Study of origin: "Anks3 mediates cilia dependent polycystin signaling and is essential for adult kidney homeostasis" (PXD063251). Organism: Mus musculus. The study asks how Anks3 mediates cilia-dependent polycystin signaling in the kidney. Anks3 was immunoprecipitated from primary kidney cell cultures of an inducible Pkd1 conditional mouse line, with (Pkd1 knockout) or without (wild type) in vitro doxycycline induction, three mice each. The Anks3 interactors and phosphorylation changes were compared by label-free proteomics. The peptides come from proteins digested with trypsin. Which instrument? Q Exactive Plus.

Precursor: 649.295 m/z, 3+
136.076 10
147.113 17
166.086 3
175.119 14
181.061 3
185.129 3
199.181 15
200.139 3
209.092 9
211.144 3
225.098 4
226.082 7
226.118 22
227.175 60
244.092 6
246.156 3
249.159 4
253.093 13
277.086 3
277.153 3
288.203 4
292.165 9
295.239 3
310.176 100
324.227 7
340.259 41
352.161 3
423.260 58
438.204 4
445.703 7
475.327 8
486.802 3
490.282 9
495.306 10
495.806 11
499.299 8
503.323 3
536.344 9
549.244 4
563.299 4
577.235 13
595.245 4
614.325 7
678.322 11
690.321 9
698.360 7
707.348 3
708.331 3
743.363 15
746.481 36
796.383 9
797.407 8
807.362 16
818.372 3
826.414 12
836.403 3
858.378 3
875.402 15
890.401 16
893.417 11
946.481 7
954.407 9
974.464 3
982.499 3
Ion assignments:
175.119 y(1)
288.203 y(2)
563.299 y(4)
678.322 y(5)
807.362 y(6)
954.407 y(7)
244.092 b(2)
595.245 b(5)
708.331 b(6)
836.403 b(7)
893.417 b(8)
499.299 y(4)-CH4SO
614.325 y(5)-CH4SO
743.363 y(6)-CH4SO
890.401 y(7)-CH4SO
226.082 b(2)-H2O
577.235 b(5)-H2O
690.321 b(6)-H2O
818.372 b(7)-H2O
875.402 b(8)-H2O
438.204 b(8)-H2O++
974.464 b(9)-H2O
Call: ENVDHIQGVM[Oxidation]EDM[Oxidation]QLR 0.99
Modified residues: oxidation on M10 and oxidation on M13; Backbone bonds with an ion: 11 of 15; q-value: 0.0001; Residues whose order the peaks leave open: E1-N2, V3-H5, M13-Q14